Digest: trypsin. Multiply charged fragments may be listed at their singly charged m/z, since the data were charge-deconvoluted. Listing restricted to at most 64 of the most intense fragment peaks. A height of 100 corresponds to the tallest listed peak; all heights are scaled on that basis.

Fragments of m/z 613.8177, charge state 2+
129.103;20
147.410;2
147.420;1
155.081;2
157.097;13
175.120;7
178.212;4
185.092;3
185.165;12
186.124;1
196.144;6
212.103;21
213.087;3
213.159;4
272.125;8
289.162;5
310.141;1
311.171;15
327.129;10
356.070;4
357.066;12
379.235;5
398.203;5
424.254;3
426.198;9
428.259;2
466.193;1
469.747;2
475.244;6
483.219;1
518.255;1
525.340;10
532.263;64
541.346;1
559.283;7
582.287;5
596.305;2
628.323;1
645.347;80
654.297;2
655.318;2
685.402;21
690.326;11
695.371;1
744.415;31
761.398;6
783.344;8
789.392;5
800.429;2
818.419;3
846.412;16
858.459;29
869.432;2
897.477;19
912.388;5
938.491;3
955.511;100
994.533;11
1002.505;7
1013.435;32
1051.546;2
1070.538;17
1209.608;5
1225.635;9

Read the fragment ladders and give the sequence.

Precursor (2+) at m/z 613.8177: neutral mass 1225.621 Da.

y series (read from the C-terminus; start 19.018, water plus a proton):
y1 175.120: +156.102 = R
y2 289.162: +114.042 = N
y3 475.244: +186.082 = W
y4 532.263: +57.019 = G
y5 645.347: +113.084 = L/I
y6 744.415: +99.068 = V
y7 858.459: +114.044 = N
y8 955.511: +97.052 = P
y9 1070.538: +115.027 = D
From the final y ion to the full peptide (MH+): 156.09 = a gap that fits R, or G + V (order open)

b ions: N-terminus first, starting mass one proton (1.007):
b 157.097: +156.090 = a gap that fits R, or G + V (order open)
b 272.125: +115.028 = D
b 483.219: +211.094 = a gap that fits N + P (order open)
b 582.287: +99.068 = V
b 695.371: +113.084 = L/I

These steps get as far as [gap 156.090]DPNVLGWNR, leaving the gaps open. Mass does not tell L from I, so L stands for either.

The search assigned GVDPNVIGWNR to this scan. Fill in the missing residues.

- GV: calculated 156.090, observed 156.090
Total: 1225.620 Da calculated, 1225.621 Da from the precursor.

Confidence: near certain, 99%
Labelled peaks:
955.511 → y(8)
645.347 → y(5)
532.263 → y(4)
744.415 → y(6)
858.459 → y(7)
212.103 → int. PN
129.103 → a(2)
1070.538 → y(9)
311.171 → int. PNV
157.097 → b(2)
185.165 → int. VI-CO
327.129 → int. DPN
426.198 → int. VDPN
272.125 → b(3)
175.120 → y(1)
475.244 → y(3)
582.287 → b(6)
289.162 → y(2)
213.159 → int. VI
185.092 → int. DP-CO
424.254 → int. PNVI
213.087 → int. DP
469.747 → y(8)-NH3++
628.323 → y(5)-NH3
466.193 → b(5)-NH3
483.219 → b(5)
695.371 → b(7)